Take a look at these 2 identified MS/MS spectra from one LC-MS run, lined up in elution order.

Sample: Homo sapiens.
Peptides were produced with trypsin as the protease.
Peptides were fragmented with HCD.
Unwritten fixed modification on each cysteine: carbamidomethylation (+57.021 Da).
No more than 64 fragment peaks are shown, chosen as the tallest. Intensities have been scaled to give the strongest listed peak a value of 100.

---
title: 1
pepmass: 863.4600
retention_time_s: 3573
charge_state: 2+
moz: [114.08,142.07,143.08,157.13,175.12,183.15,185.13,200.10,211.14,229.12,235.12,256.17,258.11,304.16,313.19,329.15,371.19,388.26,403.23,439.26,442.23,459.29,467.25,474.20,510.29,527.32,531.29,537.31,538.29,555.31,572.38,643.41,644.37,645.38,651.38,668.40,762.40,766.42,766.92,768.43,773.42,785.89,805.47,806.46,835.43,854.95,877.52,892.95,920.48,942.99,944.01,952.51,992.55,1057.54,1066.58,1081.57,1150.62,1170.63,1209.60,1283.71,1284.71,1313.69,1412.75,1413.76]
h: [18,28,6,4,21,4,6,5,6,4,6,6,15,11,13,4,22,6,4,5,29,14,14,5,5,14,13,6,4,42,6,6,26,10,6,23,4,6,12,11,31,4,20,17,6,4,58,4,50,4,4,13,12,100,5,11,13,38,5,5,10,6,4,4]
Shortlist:
* LAQELIHFELQVER via the M+1 peak [probable]
Source protein: Rho GTPase-activating protein 44 (ARHGAP44, Q17R89) | Species: Homo sapiens | Measured neutral mass: 1724.905 Da (M+1 peak)
Fragment assignments: y8 at 1057.54; y7 at 920.48; b5 at 555.31; y9 at 1170.63; y6 at 773.42; b4 at 442.23; y5 at 644.37; b6 at 668.40; int QEL at 371.19; y1 at 175.12; b7 at 805.47; int QE at 258.11; a5 at 527.32; b3 at 313.19; y4 at 531.29; b8 at 952.51; b9 at 1081.57; y2 at 304.16; y10 M+1 at 1284.71; b5-H2O at 537.31; b2 at 185.13; y10 at 1283.71; int AQ at 200.10; y12-NH3++ at 762.40; a2 at 157.13; y3 at 403.23; int VE at 229.12; y11 M+1 at 1413.76; b5-NH3 at 538.29; int AQE at 329.15; y11 at 1412.75

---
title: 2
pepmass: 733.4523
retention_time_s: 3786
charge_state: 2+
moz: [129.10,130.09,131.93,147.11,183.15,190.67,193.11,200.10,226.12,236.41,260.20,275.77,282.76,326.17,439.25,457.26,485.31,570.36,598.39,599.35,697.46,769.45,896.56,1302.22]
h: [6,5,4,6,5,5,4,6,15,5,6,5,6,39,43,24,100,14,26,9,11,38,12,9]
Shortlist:
* (ac)-SLTLLQAVLPQIK [secure]
Source protein: Rho GTPase-activating protein 44 (ARHGAP44, Q17R89) | Species: Homo sapiens | Measured neutral mass: 1464.890 Da
Fragment assignments: y4 at 485.31; b4-H2O at 439.25; b3-H2O at 326.17; b7 at 769.45; y5 at 598.39; b4 at 457.26; int PQ at 226.12; b5 at 570.36; y8 at 896.56; y6 at 697.46; y1 at 147.11; int QA at 200.10; y1-H2O at 129.10; y2 at 260.20; y1-NH3 at 130.09